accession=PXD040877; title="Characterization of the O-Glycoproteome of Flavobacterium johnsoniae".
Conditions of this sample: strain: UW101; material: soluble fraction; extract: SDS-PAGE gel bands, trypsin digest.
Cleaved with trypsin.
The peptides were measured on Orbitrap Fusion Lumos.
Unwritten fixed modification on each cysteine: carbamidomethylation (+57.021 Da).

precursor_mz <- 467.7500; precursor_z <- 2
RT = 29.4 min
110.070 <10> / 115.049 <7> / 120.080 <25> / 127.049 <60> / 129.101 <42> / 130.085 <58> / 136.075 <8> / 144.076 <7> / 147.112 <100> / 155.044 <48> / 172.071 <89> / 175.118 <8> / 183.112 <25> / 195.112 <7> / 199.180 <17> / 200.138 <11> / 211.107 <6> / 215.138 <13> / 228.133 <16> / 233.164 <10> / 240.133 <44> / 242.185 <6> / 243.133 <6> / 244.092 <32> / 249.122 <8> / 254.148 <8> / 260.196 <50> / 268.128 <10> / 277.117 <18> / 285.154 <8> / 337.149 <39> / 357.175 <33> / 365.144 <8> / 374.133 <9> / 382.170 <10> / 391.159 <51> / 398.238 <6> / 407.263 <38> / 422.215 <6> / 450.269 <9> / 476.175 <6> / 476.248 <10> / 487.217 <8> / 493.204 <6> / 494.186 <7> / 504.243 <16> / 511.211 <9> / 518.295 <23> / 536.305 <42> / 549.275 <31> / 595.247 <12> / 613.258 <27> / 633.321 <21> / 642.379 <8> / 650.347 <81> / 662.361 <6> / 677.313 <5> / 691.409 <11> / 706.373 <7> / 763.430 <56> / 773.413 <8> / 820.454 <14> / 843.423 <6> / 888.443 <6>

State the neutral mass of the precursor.
In daltons, 933.485, from (m/z − 1.00728) × 2.

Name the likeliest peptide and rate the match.
GNLNEFIK
Reliability: near certain, 99%

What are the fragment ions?
147.112 [y1+], 260.196 [y2+], 407.263 [y3+], 536.305 [y4+], 650.347 [y5+], 763.430 [y6+], 172.071 [b2+], 285.154 [b3+], 129.101 [y1-H2O+], 130.085 [y1-NH3+], 242.185 [y2-H2O+], 518.295 [y4-H2O+], 633.321 [y5-NH3+], 155.044 [b2-NH3+], 268.128 [b3-NH3+], 382.170 [b4-NH3+], 511.211 [b5-NH3+], 144.076 [a2+], 200.138 [int NL-CO], 228.133 [int NL], 244.092 [int NE], 249.122 [int EF-CO], 277.117 [int EF], 357.175 [int LNE], 391.159 [int NEF], 504.243 [int LNEF], 120.080 [immonium F]

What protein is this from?
GHMP kinase (Fjoh_1389, A5FK40), residues 263 to 270.

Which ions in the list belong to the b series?
b2 and b3.

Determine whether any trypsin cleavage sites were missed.
Missed cleavages: none.

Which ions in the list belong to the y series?
y1, y2, y3, y4, y5 and y6.